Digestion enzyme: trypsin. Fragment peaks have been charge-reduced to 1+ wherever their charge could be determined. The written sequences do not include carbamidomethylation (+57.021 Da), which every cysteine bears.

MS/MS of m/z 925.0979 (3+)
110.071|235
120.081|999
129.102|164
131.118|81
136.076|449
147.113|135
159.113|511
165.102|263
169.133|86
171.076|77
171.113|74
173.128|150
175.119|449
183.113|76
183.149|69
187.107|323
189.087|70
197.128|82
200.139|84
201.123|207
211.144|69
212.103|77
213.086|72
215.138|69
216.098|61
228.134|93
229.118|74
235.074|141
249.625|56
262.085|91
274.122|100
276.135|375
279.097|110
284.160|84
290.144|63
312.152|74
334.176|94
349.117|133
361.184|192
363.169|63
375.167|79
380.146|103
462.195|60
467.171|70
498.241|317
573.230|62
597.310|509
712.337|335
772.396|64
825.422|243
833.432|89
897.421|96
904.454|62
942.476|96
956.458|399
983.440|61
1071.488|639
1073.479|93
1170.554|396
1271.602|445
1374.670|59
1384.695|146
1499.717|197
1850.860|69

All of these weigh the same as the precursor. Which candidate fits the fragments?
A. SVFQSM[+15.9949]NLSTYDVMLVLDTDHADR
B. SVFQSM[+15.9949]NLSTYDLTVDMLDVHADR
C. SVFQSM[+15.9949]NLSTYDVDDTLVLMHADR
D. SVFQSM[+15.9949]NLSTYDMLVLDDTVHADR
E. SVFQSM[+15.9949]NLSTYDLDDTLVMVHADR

B

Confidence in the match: 99%
Ion assignments:
175.119: y1
290.144: y2
361.184: y3
498.241: y4
249.625: y4(2+)
597.310: y5
712.337: y6
825.422: y7
956.458: y8
1071.488: y9
1170.554: y10
1271.602: y11
1384.695: y12
1499.717: y13
1850.860: y16
187.107: b2
334.176: b3
159.113: a2
171.076: internal-ST-18
173.128: internal-LS-28
183.113: internal-LS-18
189.087: internal-ST
197.128: internal-LT-18
200.139: internal-NL-28
201.123: internal-LS
215.138: internal-LT
216.098: internal-QS
228.134: internal-NL
229.118: internal-DL
235.074: internal-SM[+15.9949]
262.085: internal-M[+15.9949]N
276.135: internal-FQ
279.097: internal-YD
349.117: internal-SM[+15.9949]N
375.167: internal-M[+15.9949]NL
380.146: internal-TYD
110.071: imm(H)
120.081: imm(F)
136.076: imm(Y)